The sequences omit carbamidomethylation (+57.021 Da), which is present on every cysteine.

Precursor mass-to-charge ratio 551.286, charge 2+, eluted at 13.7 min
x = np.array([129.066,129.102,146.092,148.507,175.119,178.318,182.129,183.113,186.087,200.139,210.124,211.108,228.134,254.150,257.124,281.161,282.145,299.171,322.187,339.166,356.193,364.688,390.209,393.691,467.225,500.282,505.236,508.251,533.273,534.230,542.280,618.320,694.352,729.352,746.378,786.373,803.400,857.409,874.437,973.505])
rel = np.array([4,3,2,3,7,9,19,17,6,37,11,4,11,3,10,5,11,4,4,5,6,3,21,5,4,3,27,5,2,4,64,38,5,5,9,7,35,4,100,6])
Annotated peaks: 175.119: y_1, 390.209: y_3, 505.236: y_4, 618.320: y_5, 746.378: y_6, 803.400: y_7, 874.437: y_8, 973.505: y_9, 228.134: b_2, 299.171: b_3, 356.193: b_4, 729.352: y_6-17, 364.688: y_6-18^2, 786.373: y_7-17, 393.691: y_7-17^2, 857.409: y_8-17, 210.124: b_2-18, 211.108: b_2-17, 281.161: b_3-18, 282.145: b_3-17, 339.166: b_4-17, 467.225: b_5-17, 694.352: b_7-18, 200.139: a_2, 542.280: parent-18^2, 129.066: int AG, 186.087: int GQ, 257.124: int AGQ
Ranked matches:
  QVAGQLDSQR [99%]
Modifications: none
Chemical formula: C44H76N16O17
Share of listed intensity explained: 86%
Backbone bonds with an ion: 8 of 9
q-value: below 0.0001
Precursor neutral mass: 1100.557 Da
Order not fixed by the main ion series: S8-Q9

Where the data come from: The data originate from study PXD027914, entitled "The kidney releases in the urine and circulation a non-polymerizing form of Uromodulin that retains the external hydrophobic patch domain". Protease: trypsin. The fragmentation method was HCD.